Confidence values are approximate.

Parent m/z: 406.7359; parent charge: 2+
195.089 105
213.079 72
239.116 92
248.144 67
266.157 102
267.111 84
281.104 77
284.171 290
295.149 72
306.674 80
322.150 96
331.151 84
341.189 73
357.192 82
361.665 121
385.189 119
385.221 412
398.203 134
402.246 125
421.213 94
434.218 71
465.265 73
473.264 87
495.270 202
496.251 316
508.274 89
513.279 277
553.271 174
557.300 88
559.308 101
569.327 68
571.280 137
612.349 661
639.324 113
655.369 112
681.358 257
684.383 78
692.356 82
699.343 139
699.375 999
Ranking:
1. LSVQTHK, probability 0.99
Error: +2.5 ppm
Explained intensity: 55%
Protein: 7-carboxy-7-deazaguanine synthase (queE, Q9A3P3)
Species: Caulobacter vibrioides
Marked peaks: 284.17 = y(2), 306.67 = y(5)^2+, 341.19 = y(6)-H2O^2+, 385.22 = y(3), 495.27 = y(4)-H2O, 496.25 = y(4)-NH3, 513.28 = y(4), 612.35 = y(5), 681.36 = y(6)-H2O, 699.38 = y(6)

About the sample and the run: Sample: Caulobacter vibrioides NA1000. Digestion enzyme: trypsin. The instrument used was timsTOF Pro.